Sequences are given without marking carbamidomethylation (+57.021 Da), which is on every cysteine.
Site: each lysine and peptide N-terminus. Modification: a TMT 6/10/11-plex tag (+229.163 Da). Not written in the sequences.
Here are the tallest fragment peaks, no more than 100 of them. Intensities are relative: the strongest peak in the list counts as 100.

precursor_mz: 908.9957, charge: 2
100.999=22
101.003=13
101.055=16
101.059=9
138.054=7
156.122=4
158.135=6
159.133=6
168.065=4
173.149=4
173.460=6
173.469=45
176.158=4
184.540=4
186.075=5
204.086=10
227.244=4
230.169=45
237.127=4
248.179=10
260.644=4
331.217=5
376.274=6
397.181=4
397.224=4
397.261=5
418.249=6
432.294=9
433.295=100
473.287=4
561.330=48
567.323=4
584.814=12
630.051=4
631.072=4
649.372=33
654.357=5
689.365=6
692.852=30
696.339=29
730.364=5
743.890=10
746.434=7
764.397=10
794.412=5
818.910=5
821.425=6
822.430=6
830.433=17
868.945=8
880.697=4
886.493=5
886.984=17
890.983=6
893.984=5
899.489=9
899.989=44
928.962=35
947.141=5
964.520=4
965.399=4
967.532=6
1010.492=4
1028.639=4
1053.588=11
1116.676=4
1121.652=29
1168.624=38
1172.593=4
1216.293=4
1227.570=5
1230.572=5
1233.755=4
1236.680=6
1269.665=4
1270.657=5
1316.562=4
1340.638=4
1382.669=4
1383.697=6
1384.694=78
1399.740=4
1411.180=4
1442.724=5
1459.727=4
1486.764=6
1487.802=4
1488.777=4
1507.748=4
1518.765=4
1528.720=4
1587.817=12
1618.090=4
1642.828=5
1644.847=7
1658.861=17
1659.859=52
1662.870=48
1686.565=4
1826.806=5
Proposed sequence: TSYDKDTDGK (confidence 99%)
Chemical formula: C70[13C]12H132N15[15N]3O27 | Calculated monoisotopic mass: 1815.9823 Da | Precursor mass error: -3.0 ppm | Matched intensity: 48% | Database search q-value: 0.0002 | Protein match: L-type lectin-like domain-containing protein (CTHT_0023750, G0S517) | Position in protein: 159-168 | Species: Chaetomium thermophilum | Precursor neutral mass: 1815.977 Da
Fragment annotation:
intact tag	230.17
b1	331.22
y1	376.27
b2	418.25
y2	433.30
DK internal	473.29
y6^2	561.33
b6^2	584.81
y4	649.37
DKDT internal	689.37
b8^2	692.85
b4	696.34
y9^2	743.89
y5	764.40
prec-H2O^2	899.99
b5	1053.59
y6	1121.65
b6	1168.62
y7	1236.68
b7	1269.67
b7 13C	1270.66
b8	1384.69
y8	1399.74
y9	1486.76

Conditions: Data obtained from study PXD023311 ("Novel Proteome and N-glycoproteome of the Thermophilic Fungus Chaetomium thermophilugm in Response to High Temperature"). Sample source (organism): Thermochaetoides thermophila. Sample conditions: strain: CGMCC 3.17990; material: mycelium; medium: CCM medium; time: 3 days growth; temperature: 30, 50 and 55 °C mixed in one TMT set; fraction: 10. Protease for the digest: trypsin. These are HCD spectra acquired on Q Exactive Plus.